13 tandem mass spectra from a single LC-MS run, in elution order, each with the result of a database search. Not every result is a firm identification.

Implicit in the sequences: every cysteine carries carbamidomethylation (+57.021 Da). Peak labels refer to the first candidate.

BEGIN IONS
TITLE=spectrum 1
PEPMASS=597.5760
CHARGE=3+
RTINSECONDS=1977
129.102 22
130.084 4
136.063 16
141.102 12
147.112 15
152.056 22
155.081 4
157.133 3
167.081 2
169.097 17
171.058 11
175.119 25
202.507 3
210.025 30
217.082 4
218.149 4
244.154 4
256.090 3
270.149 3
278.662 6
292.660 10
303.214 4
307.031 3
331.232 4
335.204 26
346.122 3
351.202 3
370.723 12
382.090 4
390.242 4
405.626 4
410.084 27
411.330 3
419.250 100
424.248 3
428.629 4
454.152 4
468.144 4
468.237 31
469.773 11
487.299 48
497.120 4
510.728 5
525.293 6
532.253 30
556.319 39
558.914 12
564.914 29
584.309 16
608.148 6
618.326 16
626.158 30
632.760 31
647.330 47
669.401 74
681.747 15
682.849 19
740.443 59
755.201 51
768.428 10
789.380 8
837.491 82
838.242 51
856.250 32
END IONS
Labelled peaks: -
Proposed sequence: unidentified

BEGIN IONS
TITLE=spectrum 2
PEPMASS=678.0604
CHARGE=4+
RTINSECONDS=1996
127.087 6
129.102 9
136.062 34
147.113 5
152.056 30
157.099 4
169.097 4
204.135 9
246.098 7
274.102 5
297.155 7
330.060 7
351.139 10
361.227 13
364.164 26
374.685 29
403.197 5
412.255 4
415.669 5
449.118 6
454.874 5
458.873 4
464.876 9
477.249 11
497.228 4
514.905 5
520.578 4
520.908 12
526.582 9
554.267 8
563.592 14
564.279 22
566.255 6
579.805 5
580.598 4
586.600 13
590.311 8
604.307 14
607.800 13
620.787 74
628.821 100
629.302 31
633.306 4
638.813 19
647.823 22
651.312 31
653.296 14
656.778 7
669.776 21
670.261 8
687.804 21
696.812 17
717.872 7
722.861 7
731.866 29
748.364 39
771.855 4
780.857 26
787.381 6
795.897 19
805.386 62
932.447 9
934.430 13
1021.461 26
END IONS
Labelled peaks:
y1: 147.113
y2: 204.135
y3: 364.164
y4: 477.249
y5: 564.279
y6: 651.312
y7: 748.364
y7²⁺: 374.685
y8: 805.386
y8²⁺: 403.197
y9: 934.430
y10: 1021.461
b4: 449.118
b7²⁺: 415.669
b11²⁺: 653.296
b12²⁺: 696.812
b12³⁺: 464.876
b13³⁺: 497.228
b14²⁺: 780.857
b14³⁺: 520.908
b15³⁺: 563.592
y1-H2O: 129.102
y6-H2O: 633.306
y8-H2O: 787.381
y11-H2O²⁺: 566.255
b4-H3PO4: 351.139
b11-H3PO4²⁺: 604.307
b12-H3PO4²⁺: 647.823
b12-H2O²⁺: 687.804
b14-H3PO4²⁺: 731.866
b14-H2O²⁺: 771.855
b15-H3PO4²⁺: 795.897
b18-H3PO4²⁺: 932.447
int PA: 169.097
int SEG: 274.102
int PAQ: 297.155
Proposed sequence: GSHS(ph)PQRPQLHSPAQSEGPSSLCGK - likely; or GS(ph)HSPQRPQLHSPAQSEGPSSLCGK - long shot
Same sequence; the site is what is uncertain.

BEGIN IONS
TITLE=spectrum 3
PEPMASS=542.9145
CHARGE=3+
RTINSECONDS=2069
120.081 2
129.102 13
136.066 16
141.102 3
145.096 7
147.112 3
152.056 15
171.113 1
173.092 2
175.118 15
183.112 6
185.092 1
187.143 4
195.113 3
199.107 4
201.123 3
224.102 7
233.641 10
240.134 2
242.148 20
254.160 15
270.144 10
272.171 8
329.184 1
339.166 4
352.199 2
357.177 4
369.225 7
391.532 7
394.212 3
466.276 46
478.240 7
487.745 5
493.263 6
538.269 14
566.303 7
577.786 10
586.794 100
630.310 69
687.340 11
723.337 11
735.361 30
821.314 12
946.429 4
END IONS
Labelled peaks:
y1: 175.118
y7: 687.340
y9²⁺: 487.745
y10²⁺: 538.269
y11²⁺: 586.794
y12²⁺: 630.310
b3-H3PO4: 270.144
b4-H3PO4: 357.177
b12-H3PO4²⁺: 577.786
int PT-CO: 171.113
int SL-H2O: 183.112
int SP: 185.092
int PT: 199.107
int SL: 201.123
int RP: 254.160
Proposed sequence: S(ph)SLSPTMRPGTGAER - likely; or SS(ph)LSPTMRPGTGAER - long shot
Same sequence; the site is what is uncertain.

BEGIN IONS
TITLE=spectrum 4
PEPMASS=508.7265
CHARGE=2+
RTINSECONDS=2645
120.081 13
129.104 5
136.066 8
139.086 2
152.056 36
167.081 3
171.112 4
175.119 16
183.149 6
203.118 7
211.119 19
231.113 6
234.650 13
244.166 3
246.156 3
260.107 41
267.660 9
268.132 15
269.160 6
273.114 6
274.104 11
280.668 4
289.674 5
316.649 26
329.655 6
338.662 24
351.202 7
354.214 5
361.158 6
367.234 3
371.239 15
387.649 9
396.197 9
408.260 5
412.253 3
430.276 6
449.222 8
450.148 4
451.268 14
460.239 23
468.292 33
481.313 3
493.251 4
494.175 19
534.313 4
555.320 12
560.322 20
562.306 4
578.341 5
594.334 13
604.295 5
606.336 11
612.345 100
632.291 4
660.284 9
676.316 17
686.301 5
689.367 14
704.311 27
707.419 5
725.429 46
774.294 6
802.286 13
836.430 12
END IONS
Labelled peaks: -
Proposed sequence: unassigned

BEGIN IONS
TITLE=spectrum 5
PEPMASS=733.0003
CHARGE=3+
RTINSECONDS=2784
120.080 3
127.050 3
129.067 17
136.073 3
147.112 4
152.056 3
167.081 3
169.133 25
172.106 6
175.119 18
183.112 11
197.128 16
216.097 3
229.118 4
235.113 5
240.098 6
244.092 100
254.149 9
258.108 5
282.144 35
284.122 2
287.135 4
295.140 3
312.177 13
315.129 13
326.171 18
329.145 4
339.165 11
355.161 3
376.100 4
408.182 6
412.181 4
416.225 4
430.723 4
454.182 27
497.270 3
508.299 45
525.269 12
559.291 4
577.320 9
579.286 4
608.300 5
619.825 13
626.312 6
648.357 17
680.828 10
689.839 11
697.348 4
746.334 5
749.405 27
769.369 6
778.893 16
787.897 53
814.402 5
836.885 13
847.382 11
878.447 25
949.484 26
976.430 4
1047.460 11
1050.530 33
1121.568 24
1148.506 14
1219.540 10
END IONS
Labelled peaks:
y1: 175.119
y2: 312.177
y4: 508.299
y6: 746.334
y7: 847.382
y8: 976.430
y9: 1047.460
y10: 1148.506
y11: 1219.540
y15²⁺: 836.885
b3: 282.144
b4: 339.165
y5-H3PO4: 577.320
y5-H2O²⁺: 329.145
y6-H3PO4: 648.357
y7-H3PO4: 749.405
y8-H3PO4: 878.447
y9-H3PO4: 949.484
y10-H3PO4: 1050.530
y11-H3PO4: 1121.568
y13-H3PO4²⁺: 689.839
y15-H3PO4²⁺: 787.897
a2: 183.112
a3: 254.149
int PV-CO: 169.133
int PV: 197.128
int VE: 229.118
int EQ-H2O: 240.098
int AGD: 244.092
int EQ: 258.108
int DAP: 284.122
int AGDA: 315.129
int PVE: 326.171
int PVEQA: 525.269
int PVEQAT: 626.312
Proposed sequence: (pyro)-QVAGDAPVEQATAETAS(ph)PVHR - near certain
Bonds covered: 12 of 20 | Order not shown by the fragments: Q1-A3, D5-A6, P7-Q10, A16-S17, P18-V19

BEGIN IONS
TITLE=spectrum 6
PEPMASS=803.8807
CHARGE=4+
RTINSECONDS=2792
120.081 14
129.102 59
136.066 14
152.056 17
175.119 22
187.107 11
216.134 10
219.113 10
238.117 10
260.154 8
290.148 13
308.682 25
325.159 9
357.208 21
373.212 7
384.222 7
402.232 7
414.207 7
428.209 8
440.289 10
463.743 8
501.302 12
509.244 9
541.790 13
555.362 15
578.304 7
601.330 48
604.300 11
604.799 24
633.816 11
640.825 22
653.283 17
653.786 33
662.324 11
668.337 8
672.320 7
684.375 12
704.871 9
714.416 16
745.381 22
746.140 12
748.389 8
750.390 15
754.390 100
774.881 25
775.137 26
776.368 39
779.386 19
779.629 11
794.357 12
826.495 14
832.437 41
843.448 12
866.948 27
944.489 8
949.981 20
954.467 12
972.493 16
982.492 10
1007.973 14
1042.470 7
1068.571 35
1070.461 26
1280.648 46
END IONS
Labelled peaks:
y1: 175.119
y2: 290.148
y5: 601.330
y6: 714.416
y7: 843.448
y10: 1068.571
y12: 1280.648
y12²⁺: 640.825
y13²⁺: 704.871
y14²⁺: 748.389
y16²⁺: 832.437
y19²⁺: 1007.973
y19³⁺: 672.320
b3: 325.159
b5: 509.244
b10: 1070.461
y17-H3PO4²⁺: 866.948
b8-H3PO4: 776.368
b10-H3PO4: 972.493
a10: 1042.470
prec-H3PO4⁴⁺: 779.386
int PASK: 384.222
Proposed sequence: (pyro)-QGRPSPTS(ph)PVKPSS(ph)PASKPDGPAELPLTDR - likely; or (pyro)-QGRPSPT(ph)SPVKPSS(ph)PASKPDGPAELPLTDR - long shot
Same sequence; the site is what is uncertain.

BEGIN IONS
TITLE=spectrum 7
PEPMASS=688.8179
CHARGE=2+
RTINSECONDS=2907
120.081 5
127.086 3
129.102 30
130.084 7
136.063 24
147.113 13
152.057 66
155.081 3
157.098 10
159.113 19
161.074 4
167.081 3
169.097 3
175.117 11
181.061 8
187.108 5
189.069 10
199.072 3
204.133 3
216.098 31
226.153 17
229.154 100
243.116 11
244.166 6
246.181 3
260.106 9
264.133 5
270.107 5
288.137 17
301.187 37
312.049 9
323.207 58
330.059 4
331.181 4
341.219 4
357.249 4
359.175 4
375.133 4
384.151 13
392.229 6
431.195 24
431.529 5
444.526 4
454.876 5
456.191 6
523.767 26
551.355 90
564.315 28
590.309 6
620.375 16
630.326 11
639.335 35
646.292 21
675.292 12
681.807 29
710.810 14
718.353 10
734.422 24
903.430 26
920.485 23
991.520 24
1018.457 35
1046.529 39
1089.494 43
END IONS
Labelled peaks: -
Proposed sequence: not identified

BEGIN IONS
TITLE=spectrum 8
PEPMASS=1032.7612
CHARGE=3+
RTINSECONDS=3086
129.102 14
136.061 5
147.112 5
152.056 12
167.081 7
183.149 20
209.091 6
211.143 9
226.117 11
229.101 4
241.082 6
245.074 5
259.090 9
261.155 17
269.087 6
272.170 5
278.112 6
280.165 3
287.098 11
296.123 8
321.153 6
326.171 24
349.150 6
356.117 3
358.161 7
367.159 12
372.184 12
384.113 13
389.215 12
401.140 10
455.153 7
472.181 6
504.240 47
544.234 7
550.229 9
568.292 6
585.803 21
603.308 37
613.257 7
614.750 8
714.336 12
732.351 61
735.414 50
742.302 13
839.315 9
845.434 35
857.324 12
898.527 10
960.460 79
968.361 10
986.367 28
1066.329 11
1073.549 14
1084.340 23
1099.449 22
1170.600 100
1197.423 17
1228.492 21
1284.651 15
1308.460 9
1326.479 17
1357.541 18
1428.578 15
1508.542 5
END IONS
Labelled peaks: -
Proposed sequence: none found

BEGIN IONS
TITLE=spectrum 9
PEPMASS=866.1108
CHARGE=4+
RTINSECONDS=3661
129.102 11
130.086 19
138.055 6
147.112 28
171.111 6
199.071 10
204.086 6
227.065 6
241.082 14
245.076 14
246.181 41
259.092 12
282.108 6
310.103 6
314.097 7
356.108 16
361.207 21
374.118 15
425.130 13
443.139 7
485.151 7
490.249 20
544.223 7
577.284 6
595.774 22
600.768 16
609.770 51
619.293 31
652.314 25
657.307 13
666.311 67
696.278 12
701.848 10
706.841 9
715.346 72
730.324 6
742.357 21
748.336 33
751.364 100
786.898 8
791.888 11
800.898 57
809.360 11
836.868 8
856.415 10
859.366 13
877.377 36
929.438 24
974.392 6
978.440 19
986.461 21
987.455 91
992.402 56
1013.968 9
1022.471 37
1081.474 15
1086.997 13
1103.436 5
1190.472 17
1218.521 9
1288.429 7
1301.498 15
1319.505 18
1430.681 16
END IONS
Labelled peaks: -
Proposed sequence: unidentified

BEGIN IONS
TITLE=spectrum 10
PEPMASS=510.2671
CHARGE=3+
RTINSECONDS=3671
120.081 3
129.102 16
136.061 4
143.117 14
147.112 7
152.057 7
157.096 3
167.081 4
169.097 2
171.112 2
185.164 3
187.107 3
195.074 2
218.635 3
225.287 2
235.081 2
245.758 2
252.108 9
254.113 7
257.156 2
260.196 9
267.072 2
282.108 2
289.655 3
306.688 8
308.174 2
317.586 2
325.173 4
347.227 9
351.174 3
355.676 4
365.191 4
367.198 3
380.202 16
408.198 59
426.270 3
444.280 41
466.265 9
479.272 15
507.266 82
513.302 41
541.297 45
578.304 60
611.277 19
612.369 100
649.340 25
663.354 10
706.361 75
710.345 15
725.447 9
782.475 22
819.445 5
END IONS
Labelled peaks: -
Proposed sequence: no peptide assigned

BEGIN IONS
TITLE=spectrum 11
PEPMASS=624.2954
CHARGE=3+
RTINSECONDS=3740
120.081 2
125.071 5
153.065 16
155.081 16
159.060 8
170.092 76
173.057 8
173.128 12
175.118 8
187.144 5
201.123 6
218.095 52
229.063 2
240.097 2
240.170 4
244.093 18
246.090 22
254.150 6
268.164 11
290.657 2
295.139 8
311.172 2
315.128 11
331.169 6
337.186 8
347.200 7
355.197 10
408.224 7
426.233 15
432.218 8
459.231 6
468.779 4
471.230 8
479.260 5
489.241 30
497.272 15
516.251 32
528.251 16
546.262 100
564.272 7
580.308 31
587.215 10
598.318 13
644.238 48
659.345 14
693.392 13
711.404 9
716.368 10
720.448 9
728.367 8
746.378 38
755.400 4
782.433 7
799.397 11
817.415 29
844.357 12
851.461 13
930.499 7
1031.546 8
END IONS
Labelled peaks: -
Proposed sequence: no confident match

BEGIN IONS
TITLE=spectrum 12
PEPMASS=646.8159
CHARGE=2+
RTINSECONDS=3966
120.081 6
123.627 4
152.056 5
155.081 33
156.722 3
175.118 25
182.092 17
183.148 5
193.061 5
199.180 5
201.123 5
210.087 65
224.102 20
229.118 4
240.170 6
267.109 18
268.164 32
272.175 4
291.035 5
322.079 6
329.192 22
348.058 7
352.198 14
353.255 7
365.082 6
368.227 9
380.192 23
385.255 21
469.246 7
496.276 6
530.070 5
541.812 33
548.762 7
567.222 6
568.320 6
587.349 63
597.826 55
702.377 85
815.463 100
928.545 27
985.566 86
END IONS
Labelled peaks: -
Proposed sequence: unknown

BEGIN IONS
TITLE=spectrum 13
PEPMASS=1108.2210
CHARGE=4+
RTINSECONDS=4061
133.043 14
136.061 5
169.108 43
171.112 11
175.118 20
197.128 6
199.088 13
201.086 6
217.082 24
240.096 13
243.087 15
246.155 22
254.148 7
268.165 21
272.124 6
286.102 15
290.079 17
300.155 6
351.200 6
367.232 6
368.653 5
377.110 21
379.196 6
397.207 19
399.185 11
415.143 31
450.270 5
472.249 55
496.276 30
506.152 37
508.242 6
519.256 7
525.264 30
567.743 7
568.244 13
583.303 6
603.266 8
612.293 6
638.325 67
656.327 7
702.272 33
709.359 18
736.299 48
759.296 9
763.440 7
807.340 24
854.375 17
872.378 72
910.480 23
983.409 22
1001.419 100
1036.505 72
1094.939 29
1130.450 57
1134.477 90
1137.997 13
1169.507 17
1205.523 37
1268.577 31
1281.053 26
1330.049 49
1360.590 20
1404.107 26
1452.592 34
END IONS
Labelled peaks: -
Proposed sequence: no reliable match

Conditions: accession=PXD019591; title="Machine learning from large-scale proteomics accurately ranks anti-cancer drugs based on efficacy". The sample was prepared from Homo sapiens. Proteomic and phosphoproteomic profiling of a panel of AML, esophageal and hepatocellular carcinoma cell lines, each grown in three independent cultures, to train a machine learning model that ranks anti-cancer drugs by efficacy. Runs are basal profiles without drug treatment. Recorded for this sample: material: cancer cell line. Enzyme used for proteolysis: trypsin. Instrument = Q Exactive Plus.